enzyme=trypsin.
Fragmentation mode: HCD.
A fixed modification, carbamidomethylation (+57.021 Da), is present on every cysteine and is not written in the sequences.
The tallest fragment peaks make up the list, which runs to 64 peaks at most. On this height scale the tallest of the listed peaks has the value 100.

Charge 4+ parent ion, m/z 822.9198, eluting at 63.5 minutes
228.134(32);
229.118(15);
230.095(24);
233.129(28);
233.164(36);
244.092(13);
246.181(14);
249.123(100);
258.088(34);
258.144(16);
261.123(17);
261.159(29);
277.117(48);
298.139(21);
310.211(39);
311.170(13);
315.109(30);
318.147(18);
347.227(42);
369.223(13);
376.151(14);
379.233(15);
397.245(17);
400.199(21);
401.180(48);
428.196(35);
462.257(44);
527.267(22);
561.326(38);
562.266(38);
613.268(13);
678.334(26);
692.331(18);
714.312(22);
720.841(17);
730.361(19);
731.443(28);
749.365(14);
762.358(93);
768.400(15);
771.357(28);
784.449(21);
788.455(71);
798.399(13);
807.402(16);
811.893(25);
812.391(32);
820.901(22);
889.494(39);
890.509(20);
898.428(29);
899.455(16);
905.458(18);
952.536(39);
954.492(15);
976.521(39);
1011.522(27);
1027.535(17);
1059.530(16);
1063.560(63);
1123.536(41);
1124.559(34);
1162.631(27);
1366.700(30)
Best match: FEPCGLVQLHAM(+15.99)PYGTVPIVSSTGGLVDTVK
Certainty: probable
Other candidates: none
Mods: oxidation on M12
Error: -2.1 ppm
Bond coverage: 10 of 30
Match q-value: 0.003
Order not shown by the fragments: F1-E2, P3-I19, G24-L26, V30-K31
Peak assignments:
228.134(32) <GGL internal>;
229.118(15) <?>;
230.095(24) <?>;
233.129(28) <?>;
233.164(36) <?>;
244.092(13) <?>;
246.181(14) <y2>;
249.123(100) <a2>;
258.088(34) <?>;
258.144(16) <GTV internal>;
261.123(17) <?>;
261.159(29) <?>;
277.117(48) <b2>;
298.139(21) <?>;
310.211(39) <VPI internal>;
311.170(13) <?>;
315.109(30) <PCG internal>;
318.147(18) <PYG internal>;
347.227(42) <y3>;
369.223(13) <?>;
376.151(14) <?>;
379.233(15) <?>;
397.245(17) <PIVS internal>;
400.199(21) <?>;
401.180(48) <?>;
428.196(35) <PCGL internal>;
462.257(44) <y4>;
527.267(22) <PCGLV internal>;
561.326(38) <y5>;
562.266(38) <?>;
613.268(13) <?>;
678.334(26) <?>;
692.331(18) <?>;
714.312(22) <?>;
720.841(17) <?>;
730.361(19) <?>;
731.443(28) <?>;
749.365(14) <?>;
762.358(93) <?>;
768.400(15) <?>;
771.357(28) <?>;
784.449(21) <?>;
788.455(71) <y8>;
798.399(13) <?>;
807.402(16) <?>;
811.893(25) <?>;
812.391(32) <?>;
820.901(22) <?>;
889.494(39) <y9>;
890.509(20) <?>;
898.428(29) <?>;
899.455(16) <?>;
905.458(18) <?>;
952.536(39) <?>;
954.492(15) <?>;
976.521(39) <y10>;
1011.522(27) <?>;
1027.535(17) <?>;
1059.530(16) <?>;
1063.560(63) <y11>;
1123.536(41) <?>;
1124.559(34) <?>;
1162.631(27) <y12>;
1366.700(30) <?>